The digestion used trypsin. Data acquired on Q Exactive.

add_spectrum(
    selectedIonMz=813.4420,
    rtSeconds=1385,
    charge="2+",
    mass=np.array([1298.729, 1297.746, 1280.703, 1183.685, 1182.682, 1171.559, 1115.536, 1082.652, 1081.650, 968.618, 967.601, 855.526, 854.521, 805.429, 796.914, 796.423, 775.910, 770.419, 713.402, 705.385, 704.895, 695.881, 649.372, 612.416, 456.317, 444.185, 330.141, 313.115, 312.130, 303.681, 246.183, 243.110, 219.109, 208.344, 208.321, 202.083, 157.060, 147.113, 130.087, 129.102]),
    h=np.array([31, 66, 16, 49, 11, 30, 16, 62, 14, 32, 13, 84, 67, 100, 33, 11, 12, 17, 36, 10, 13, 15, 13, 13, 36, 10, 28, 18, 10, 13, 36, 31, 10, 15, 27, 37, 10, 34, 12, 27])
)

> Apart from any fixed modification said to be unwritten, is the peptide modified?
None.

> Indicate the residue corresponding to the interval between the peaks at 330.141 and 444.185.
They sit 114.044 apart, and that matches asparagine (N) (residue mass 114.043).

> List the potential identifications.
SNQNTNINQRPIVK
Confidence: 99%

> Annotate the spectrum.
147.113 y1
246.183 y2
456.317 y4
612.416 y5
854.521 y7
967.601 y8
1081.650 y9
1182.682 y10
202.083 b2
330.141 b3
444.185 b4
129.102 y1-H2O
130.087 y1-NH3
312.130 b3-H2O
313.115 b3-NH3

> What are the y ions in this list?
y1, y2, y4, y5, y7, y8, y9 and y10.

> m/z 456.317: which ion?
m/z 456.317 is y4: the last 4 residues (PIVK), charge 1+.